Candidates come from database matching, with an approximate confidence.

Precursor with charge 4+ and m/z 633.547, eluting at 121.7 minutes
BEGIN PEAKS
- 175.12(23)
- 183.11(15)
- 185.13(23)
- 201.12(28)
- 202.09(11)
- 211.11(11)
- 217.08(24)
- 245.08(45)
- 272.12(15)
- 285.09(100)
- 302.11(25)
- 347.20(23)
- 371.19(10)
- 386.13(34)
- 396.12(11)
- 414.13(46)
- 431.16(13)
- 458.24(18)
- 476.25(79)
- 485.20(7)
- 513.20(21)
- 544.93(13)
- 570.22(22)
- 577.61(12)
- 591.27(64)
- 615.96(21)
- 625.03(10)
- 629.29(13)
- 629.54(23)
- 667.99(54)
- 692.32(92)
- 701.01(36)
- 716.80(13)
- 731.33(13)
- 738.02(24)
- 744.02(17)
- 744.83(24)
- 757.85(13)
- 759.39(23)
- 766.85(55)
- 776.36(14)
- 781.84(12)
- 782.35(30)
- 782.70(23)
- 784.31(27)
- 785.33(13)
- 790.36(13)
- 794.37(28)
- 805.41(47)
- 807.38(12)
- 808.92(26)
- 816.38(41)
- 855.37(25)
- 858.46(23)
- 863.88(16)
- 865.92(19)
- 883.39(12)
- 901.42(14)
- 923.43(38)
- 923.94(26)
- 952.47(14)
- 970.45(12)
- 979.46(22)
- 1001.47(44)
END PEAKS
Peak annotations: 175.12 y1, 347.20 y3, 476.25 y4, 591.27 y5, 692.32 y6, 805.41 y7, 952.47 y8, 731.33 y13++, 766.85 y14++, 816.38 y15++, 865.92 y16++, 923.43 y17++, 1001.47 y19++, 302.11 b2, 431.16 b3, 458.24 y4-H2O, 757.85 y14-H2O++, 807.38 y15-H2O++, 629.29 prec-NH3++++, 272.12 int(GVD), 371.19 int(VGVD), 629.54 prec-NH3++++ 13C
Ranked matches:
#1 WDEVGVDVVAEATGLFLTDETAR and a calcium ion in place of two protons (+37.947 Da), position not fixed by the fragments (0.90)
Organism: Escherichia coli; Neutral mass: 2530.159 Da

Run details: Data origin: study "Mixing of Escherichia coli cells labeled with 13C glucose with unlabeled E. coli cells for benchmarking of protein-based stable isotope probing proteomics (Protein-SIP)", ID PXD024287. The sample analysed here came from Escherichia coli. Experimental condition: strain: K-12; material: cell pellet; medium: M9 minimal medium with glucose. Protease for the digest: trypsin. Acquired on Q Exactive Plus with HCD.